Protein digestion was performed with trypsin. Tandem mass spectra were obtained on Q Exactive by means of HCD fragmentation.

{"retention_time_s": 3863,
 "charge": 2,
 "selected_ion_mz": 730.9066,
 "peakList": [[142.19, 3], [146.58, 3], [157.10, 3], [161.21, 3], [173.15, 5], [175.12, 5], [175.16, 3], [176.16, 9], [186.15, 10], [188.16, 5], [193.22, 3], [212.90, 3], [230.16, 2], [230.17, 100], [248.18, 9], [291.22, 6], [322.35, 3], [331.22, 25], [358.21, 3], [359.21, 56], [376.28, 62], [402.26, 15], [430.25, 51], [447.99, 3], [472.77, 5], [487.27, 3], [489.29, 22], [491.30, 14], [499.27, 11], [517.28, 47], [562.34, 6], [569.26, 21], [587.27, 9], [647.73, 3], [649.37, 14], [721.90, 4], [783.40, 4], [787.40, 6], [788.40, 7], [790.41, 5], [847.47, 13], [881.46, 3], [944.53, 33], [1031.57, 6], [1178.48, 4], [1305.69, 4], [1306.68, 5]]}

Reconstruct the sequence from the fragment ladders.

Precursor at m/z 730.9066 and 2+, hence neutral mass 1459.799 Da.

y ions, from the C-terminus, starting at water plus a proton (19.018):
y1 376.28: +357.26 = K(+229.16)
y2 491.30: +115.02 = D
y3 562.34: +71.04 = A
y4 649.37: +87.03 = S
y6 847.47: +198.10 = perhaps P + T (order unknown)
y7 944.53: +97.06 = P
y8 1031.57: +87.04 = S
Between the last y ion and the whole peptide (MH+): 429.24 = perhaps A + E, after taking off the terminal +229.16 (order unknown)

Reading from the N-terminal end, the b series starts at a proton (1.007):
b1 359.21: +358.20 = E with the terminal +229.16
b2 430.25: +71.04 = A
b3 517.28: +87.03 = S

So far the sequence reads (tmt)-EASP[198.10]SADK(tmt), with masses in place of the unread parts.

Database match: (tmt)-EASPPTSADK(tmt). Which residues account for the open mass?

The gap of 198.10 is PT, calculated 198.100.
Its calculated mass is 1459.792 Da, and the precursor gives 1459.799.

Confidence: 99%
Fragment assignments: 230.17 cleaved tag; 376.28 y1; 359.21 b1; 430.25 b2; 517.28 b3; 944.53 y7; 331.22 a1; 489.29 a3; 569.26 PPTSAD internal; 402.26 a2; 491.30 y2; 649.37 y4; 847.47 y6; 499.27 b3-18; 1031.57 y8; 562.34 y3; 472.77 y7^2+; 721.90 parent-18^2+; 881.46 b7-18